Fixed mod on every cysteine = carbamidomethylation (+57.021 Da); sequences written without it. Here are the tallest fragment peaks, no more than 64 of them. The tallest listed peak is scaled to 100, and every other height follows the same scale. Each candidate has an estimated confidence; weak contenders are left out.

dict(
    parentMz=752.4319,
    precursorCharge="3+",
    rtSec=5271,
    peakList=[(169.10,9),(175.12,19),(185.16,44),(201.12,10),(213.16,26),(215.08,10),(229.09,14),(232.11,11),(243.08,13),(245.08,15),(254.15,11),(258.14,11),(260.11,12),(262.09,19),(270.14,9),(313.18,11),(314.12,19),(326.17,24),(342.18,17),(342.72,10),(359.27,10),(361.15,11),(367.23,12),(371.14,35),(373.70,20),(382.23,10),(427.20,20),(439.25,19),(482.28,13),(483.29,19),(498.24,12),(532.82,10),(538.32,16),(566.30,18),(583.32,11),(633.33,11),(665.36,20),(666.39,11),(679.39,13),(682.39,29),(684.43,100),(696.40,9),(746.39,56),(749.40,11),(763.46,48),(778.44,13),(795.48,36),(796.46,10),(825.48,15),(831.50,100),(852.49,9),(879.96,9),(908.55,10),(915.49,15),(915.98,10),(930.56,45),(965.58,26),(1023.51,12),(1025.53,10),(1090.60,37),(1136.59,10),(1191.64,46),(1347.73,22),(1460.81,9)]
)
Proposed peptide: IVNGGIAGIIGVTCVFPLDLVK
Confidence: very strong, 99%
Other candidates: none
Formula: C104H175N25O28S | Error: -0.9 ppm | Matched intensity: 56% | Bonds covered: 11 of 21 | Protein's organism: Psylliodes chrysocephalus | Order taken from the database: I1-V2, N3-G8, P17-D19, L20-K22
Ions assigned: a(2) at 185.16, VT internal at 201.12, b(2) at 213.16, NGG internal at 229.09, CV-CO internal at 232.11, GVT internal at 258.14, CV internal at 260.11, TC internal at 262.09, PLD internal at 326.17, NGGI internal at 342.18, y(6)++ at 342.72, y(3) at 359.27, VTC internal at 361.15, PLDL internal at 439.25, b(8)-NH3 at 665.36, b(8) at 682.39, y(6) at 684.43, b(9)-NH3 at 778.44, b(9) at 795.48, y(7) at 831.50, b(10) at 908.55, y(8) at 930.56, b(11) at 965.58, y(9) at 1090.60, y(10) at 1191.64, y(12) at 1347.73, y(13) at 1460.81

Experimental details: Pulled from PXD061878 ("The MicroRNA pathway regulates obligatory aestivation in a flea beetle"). The sample was prepared from Psylliodes chrysocephalus. The sample: material: whole body, adult females (pool of 4). Proteins were proteolysed with trypsin. Recorded with HCD fragmentation (instrument: Q Exactive).